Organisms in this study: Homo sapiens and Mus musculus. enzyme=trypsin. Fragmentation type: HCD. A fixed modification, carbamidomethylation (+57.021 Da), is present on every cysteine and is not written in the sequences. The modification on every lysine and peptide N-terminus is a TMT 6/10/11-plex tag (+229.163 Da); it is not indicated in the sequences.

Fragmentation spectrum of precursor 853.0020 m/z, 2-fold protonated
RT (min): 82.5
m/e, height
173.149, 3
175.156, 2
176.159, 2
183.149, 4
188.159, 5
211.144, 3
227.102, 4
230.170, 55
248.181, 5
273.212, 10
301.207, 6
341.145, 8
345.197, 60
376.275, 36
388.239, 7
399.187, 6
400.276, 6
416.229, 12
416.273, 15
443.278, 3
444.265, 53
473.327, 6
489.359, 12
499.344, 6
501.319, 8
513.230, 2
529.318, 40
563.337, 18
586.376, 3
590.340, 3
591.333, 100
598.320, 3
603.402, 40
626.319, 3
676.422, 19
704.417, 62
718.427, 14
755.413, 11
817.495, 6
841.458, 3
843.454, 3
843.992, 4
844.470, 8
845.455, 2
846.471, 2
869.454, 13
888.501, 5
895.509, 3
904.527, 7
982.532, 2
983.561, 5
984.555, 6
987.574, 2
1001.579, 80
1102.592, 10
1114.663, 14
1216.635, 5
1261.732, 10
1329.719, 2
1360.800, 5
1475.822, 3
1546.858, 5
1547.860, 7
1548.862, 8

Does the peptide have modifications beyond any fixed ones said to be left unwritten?
None.

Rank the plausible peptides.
{"DVFLPSVDNLK": "99%"}

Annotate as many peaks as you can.
internal LP-CO at 183.149 | internal LP at 211.144 | cleaved tag at 230.170 | b1 at 345.197 | y1 at 376.275 | internal PSVD at 399.187 | a2 at 416.273 | b2 at 444.265 | y2 at 489.359 | internal PSVDN at 513.230 | a3 at 563.337 | y3-NH3 at 586.376 | b3 at 591.333 | y3 at 603.402 | a4 at 676.422 | b4 at 704.417 | y4 at 718.427 | y5 at 817.495 | p-H2O++ at 843.992 | b6 at 888.501 | y6 at 904.527 | y7-H2O at 983.561 | y7-NH3 at 984.555 | b7 at 987.574 | y7 at 1001.579 | b8 at 1102.592 | y8 at 1114.663 | b9 at 1216.635 | y9 at 1261.732 | b10 at 1329.719 | y10 at 1360.800

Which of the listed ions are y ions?
y1, y2, y3, y4, y5, y6, y7, y8, y9 and y10.

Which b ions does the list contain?
b1, b2, b3, b4, b6, b7, b8, b9 and b10.